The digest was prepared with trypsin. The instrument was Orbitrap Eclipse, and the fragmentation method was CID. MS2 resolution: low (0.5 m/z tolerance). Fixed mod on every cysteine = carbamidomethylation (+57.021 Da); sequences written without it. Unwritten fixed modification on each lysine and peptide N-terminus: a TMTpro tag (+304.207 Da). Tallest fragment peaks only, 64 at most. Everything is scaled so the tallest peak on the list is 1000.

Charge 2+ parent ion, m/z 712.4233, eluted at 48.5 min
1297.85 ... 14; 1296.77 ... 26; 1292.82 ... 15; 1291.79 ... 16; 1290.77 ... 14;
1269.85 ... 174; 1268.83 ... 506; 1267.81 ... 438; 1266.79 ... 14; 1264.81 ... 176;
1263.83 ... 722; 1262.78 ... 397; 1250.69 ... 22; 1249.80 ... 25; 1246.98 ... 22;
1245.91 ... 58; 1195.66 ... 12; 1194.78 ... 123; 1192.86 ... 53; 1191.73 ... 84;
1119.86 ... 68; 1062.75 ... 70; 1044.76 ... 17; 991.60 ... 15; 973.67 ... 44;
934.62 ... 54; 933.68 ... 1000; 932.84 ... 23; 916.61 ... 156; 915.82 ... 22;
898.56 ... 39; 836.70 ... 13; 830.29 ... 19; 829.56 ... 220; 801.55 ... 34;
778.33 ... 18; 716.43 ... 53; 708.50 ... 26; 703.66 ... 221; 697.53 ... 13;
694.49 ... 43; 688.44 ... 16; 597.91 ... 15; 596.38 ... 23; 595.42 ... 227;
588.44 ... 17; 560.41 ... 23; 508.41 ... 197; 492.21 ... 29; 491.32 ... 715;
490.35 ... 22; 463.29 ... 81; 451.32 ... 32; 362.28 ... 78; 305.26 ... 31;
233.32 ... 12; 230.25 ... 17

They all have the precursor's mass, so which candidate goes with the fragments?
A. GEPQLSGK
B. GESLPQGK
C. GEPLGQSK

GEPQLSGK, listed as A. Per candidate, the matched b and y ions number 14 for A, 8 for B and 8 for C.

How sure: 0.99
Peak assignments: {"451.32": "y1+", "508.41": "y2+", "595.42": "y3+", "708.50": "y4+", "933.68": "y6+", "1062.75": "y7+", "362.28": "b1+", "491.32": "b2+", "588.44": "b3+", "716.43": "b4+", "829.56": "b5+", "916.61": "b6+", "973.67": "b7+", "490.35": "y2-H2O+", "898.56": "b6-H2O+", "463.29": "a2+", "560.41": "a3+", "801.55": "a5+", "703.66": "precursor-H2O++", "492.21": "b2+ 13C", "596.38": "y3+ 13C", "934.62": "y6+ 13C"}